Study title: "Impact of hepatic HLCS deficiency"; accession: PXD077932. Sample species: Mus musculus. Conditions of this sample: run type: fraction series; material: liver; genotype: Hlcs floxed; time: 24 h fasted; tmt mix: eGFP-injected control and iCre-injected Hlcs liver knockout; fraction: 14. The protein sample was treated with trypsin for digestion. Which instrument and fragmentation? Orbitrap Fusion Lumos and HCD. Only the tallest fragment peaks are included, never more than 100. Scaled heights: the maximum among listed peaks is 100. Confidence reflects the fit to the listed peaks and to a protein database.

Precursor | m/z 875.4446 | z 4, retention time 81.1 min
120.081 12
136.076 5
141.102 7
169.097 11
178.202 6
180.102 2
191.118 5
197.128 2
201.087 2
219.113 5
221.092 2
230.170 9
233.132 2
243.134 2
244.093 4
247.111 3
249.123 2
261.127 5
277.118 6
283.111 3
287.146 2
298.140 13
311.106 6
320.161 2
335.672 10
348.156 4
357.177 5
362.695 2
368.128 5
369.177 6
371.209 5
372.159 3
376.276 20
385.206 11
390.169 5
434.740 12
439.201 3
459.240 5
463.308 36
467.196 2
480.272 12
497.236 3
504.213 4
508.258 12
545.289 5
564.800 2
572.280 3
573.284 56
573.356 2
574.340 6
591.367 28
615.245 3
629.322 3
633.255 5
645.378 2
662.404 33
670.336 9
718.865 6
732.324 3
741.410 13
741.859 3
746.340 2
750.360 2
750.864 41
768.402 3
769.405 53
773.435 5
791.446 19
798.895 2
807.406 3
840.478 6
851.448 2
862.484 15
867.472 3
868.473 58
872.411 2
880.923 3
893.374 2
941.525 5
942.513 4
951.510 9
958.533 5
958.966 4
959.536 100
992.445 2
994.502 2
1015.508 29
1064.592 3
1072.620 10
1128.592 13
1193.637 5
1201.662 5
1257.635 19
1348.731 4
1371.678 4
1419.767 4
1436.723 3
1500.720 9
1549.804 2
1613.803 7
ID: [+229.1629]-DNNPVVM[+15.9949]LENELM[+15.9949]YGVAFELPAEAQSK[+229.1629] (0.99)
Modifications: a TMT 6/10/11-plex tag on the N-terminus, oxidation on M7, oxidation on M13 and a TMT 6/10/11-plex tag on K27; Molecular formula: C148[13C]8H246N34[15N]2O50S2; Calculated mass: 3497.7464 Da; Precursor mass error: +0.8 ppm; Cleavages seen: 22 of 26; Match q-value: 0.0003; Protein match: Pyruvate dehydrogenase E1 component subunit beta, mitochondrial (Pdhb, Q9D051); Species: Mus musculus; Neutral mass: 3497.749 Da; Residues the ladder does not order: D1-N2, M13-V16
Explained peaks:
y1 376.276
y2 463.308
y3 591.367
y4 662.404
y5 791.446
y6 862.484
y7 959.536
y7++ 480.272
y8 1072.620
y9 1201.662
y10 1348.731
y11 1419.767
b2 459.240
b3 573.284
b4 670.336
b5 769.405
b6 868.473
b7 1015.508
b8 1128.592
b9 1257.635
b10 1371.678
b11 1500.720
b12 1613.803
y3-H2O 573.356
y3-NH3 574.340
y4-NH3 645.378
y5-H2O 773.435
y7-H2O 941.525
y7-NH3 942.513
b6-NH3 851.448
b7-CH4SO 951.510
b8-CH4SO 1064.592
b9-CH4SO 1193.637
b11-CH4SO 1436.723
b12-CH4SO 1549.804
a3 545.289
a5 741.410
a6 840.478
int. PA-CO 141.102
int. PA 169.097
int. AF-CO 191.118
int. PV 197.128
int. AE 201.087
int. AF 219.113
int. YG 221.092
int. M[+15.9949]L-CO 233.132
int. LE 243.134
int. EN 244.093
int. VM[+15.9949] 247.111
int. FE-CO 249.123
int. M[+15.9949]L 261.127
int. FE 277.118
int. M[+15.9949]Y-CO 283.111
int. PAE 298.140
int. M[+15.9949]Y 311.106
int. YGV 320.161
int. AFE 348.156
int. LEN 357.177
int. M[+15.9949]YG 368.128
int. PAEA 369.177
int. M[+15.9949]LE-H2O 372.159
int. M[+15.9949]LE 390.169
int. M[+15.9949]YGV 467.196
int. PAEAQ 497.236
int. M[+15.9949]LEN 504.213
F immonium 120.081
Y immonium 136.076
cleaved tag 230.170